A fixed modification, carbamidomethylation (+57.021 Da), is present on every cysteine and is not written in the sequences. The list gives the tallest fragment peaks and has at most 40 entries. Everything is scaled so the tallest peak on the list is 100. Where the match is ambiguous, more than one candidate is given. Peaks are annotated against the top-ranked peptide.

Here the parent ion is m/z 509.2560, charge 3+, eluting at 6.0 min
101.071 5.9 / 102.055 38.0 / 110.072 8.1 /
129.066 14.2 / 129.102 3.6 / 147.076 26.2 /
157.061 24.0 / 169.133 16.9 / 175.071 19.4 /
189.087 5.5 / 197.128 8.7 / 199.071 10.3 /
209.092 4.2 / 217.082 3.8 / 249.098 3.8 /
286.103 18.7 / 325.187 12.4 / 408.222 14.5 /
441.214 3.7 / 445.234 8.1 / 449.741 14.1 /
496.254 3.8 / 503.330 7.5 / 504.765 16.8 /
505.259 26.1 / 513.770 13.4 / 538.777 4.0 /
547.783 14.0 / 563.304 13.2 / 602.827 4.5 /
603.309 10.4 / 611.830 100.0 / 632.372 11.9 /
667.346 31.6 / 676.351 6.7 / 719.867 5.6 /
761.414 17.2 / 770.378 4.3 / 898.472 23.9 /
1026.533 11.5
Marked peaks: y10^2+ = 611.830, imm E = 102.055, y11-H2O^2+ = 667.346, a2 = 147.076, y8-NH3^2+ = 505.259, b2-H2O = 157.061, y7 = 898.472, b2 = 175.071, b3-H2O = 286.103, y6 = 761.414, internal PV-CO = 169.133, y8-H2O^2+ = 504.765, y10^3+ = 408.222, y7^2+ = 449.741, y8^2+ = 513.770, y9^2+ = 563.304, internal PVQ = 325.187, y5 = 632.372, y8 = 1026.533, internal SE-H2O = 199.071, internal PV = 197.128, imm H = 110.072, y4 = 503.330, y11^2+ = 676.351, imm Q = 101.071, y12^2+ = 719.867, internal SE-CO = 189.087, y10-H2O^2+ = 602.827, internal SE = 217.082, y1-H2O = 129.102
Hits:
1. SSEPVQHEESIRK (secure, 99%)
Calculated mass: 1524.7532 Da
Precursor error: -4.6 ppm
Protein: Tight junction protein 2 (TJP2, Q9UDY2)
Position in protein: 952-964
Protein's organism: Homo sapiens
Measured neutral mass: 1524.746 Da
Order not fixed by the main ion series: S10-K13

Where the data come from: Derived from Homo sapiens. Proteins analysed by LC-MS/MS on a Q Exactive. Conditions of this sample: method: Q Exactive, LC-MS/MS. The peptides result from digestion with trypsin. Fragmentation was done with HCD.